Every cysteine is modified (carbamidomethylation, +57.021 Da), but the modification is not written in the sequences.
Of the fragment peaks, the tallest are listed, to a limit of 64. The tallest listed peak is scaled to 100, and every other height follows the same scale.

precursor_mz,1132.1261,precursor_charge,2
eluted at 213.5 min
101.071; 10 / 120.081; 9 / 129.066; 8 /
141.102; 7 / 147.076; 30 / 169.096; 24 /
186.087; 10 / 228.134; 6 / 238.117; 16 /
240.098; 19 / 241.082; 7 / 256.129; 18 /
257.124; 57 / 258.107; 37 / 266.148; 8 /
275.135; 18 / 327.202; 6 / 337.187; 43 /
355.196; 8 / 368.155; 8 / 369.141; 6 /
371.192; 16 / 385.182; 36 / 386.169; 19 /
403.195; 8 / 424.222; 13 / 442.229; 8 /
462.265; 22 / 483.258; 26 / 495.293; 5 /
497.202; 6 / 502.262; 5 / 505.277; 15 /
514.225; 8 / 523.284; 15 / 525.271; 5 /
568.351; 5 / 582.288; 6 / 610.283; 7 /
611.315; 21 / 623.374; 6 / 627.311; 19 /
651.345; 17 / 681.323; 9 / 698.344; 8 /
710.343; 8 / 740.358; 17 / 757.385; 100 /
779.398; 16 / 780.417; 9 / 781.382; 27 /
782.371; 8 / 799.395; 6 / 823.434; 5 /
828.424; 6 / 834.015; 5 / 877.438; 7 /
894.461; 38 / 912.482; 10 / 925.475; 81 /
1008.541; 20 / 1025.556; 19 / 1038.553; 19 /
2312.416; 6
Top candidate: NAAQELATLLLSLPAPASVQQQ
How sure: high, 99%
Could also be: -
Chemical formula: C99H167N27O33; Monoisotopic mass: 2262.2220 Da; Precursor error: +6.9 ppm; Cleavages seen: 17 of 21; Species: Homo sapiens; Measured neutral mass: 2262.238 Da; Order not shown by the fragments: N1-A2, L11-S12, P16-S18
Peak annotations:
101.071 imm Q
129.066 y1-18
141.102 PA-28 internal
147.076 y1
169.096 PA internal
186.087 b2
228.134 VQ internal
238.117 PAS-18 internal
240.098 b3-17
256.129 PAS internal
257.124 b3
258.107 y2-17
266.148 PAP internal
275.135 y2
337.187 PAPA internal
355.196 PASV internal
368.155 b4-17
371.192 QEL internal
385.182 b4
386.169 y3-17
403.195 y3
424.222 PAPAS internal
442.229 AQEL internal
483.258 PASVQ internal
497.202 b5-17
502.262 y4
514.225 b5
610.283 b6-17
611.315 PASVQQ internal
627.311 b6
681.323 b7-17
698.344 b7
740.358 y7-17
757.385 y7
781.382 b8-18
782.371 b8-17
799.395 b8
828.424 y8
894.461 b9-18
912.482 b9
925.475 y9
1008.541 b10-17
1025.556 b10
1038.553 y10

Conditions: The sample was taken from Homo sapiens. Sample details: material: breast tumour tissue (FFPE) spiked with super-SILAC mix. Fragmented using HCD.